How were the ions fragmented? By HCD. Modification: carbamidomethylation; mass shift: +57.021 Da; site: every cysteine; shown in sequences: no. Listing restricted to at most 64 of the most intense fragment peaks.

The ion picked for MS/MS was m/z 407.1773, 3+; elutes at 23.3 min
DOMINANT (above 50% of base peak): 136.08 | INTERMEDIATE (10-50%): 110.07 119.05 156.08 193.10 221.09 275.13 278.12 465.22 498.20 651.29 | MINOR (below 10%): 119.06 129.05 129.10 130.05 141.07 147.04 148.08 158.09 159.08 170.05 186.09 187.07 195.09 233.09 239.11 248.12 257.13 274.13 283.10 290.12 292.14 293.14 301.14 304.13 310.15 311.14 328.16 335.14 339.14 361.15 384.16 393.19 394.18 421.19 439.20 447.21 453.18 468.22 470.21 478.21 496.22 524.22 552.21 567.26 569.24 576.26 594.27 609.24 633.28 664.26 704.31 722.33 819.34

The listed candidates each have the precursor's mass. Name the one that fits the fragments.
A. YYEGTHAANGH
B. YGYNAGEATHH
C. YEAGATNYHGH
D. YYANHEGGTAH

YGYNAGEATHH, labeled B. Matches (b and y ions) = 1 for A, 11 for B, 1 for C and 3 for D.

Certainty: 0.99
Peak identities: 110.07 imm. H, 136.08 imm. Y, 156.08 y1, 158.09 internal-NA-CO, 159.08 internal-GE-CO, 186.09 internal-NA, 187.07 internal-GE, 193.10 a2, 221.09 b2, 239.11 internal-TH, 275.13 y2-H2O, 278.12 internal-YN, 292.14 internal-ATH-H2O, 293.14 y2, 310.15 internal-ATH, 335.14 internal-GYN, 384.16 b3, 394.18 y3, 439.20 internal-EATH, 447.21 y4-H2O, 465.22 y4, 470.21 a4, 498.20 b4, 524.22 b10-NH3 2+, 552.21 b5-NH3, 569.24 b5, 576.26 y5-H2O, 594.27 y5, 609.24 b6-NH3, 633.28 y6-H2O, 651.29 y6, 704.31 y7-H2O, 722.33 y7, 819.34 y8-NH3